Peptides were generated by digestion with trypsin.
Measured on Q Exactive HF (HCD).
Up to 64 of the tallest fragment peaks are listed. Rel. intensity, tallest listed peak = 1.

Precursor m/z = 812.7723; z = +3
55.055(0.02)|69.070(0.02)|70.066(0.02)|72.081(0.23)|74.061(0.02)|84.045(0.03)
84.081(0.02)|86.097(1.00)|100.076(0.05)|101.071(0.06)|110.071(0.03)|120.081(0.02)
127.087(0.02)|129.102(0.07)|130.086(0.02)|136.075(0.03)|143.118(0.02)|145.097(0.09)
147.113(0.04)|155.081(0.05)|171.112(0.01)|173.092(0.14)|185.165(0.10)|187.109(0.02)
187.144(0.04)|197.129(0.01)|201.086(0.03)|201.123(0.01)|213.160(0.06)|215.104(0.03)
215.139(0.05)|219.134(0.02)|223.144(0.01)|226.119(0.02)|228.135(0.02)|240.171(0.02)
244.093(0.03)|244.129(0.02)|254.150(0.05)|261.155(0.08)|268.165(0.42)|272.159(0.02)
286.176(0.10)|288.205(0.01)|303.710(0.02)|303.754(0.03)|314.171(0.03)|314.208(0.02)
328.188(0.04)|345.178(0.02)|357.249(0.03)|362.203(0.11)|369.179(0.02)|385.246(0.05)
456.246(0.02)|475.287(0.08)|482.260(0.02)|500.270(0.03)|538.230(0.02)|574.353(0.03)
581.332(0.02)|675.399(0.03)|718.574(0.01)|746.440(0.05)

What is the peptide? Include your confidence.
ATIVDVVDDHAVDQLVATVLTNK 99%

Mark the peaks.
147.113 y1 | 74.061 y1^2+ | 261.155 y2 | 362.203 y3 | 475.287 y4 | 574.353 y5 | 675.399 y6 | 746.440 y7 | 173.092 b2 | 286.176 b3 | 385.246 b4 | 500.270 b5 | 129.102 y1-18 | 130.086 y1-17 | 244.129 y2-17 | 345.178 y3-17 | 155.081 b2-18 | 268.165 b3-18 | 482.260 b5-18 | 581.332 b6-18 | 145.097 a2 | 357.249 a4 | 143.118 int(AV-28) | 171.112 int(AV) | 185.165 int(IV-28) | 187.109 int(VD-28) | 187.144 int(TI-28) | 197.129 int(TI-18) | 201.123 int(TV) | 213.160 int(IV) | 215.104 int(VD) | 215.139 int(TI) | 244.093 int(DQ) | 254.150 int(VAT-18) | 272.159 int(VAT) | 314.171 int(VDV) | 314.208 int(TIV) | 328.188 int(IVD) | 456.246 int(VDQL) | 72.081 imm(V) | 84.045 imm(Q-17) | 84.081 imm(K-17) | 86.097 imm(L/I) | 101.071 imm(Q) | 110.071 imm(H)

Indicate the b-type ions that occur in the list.
b2, b3, b4 and b5.

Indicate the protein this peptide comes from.
Carbamoyl phosphate synthase small chain (pyrAA2, A0A3F3H7J4), residues 128 to 150; the same sequence is also encoded elsewhere (other genes: 1).

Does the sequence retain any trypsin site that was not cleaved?
No missed cleavages.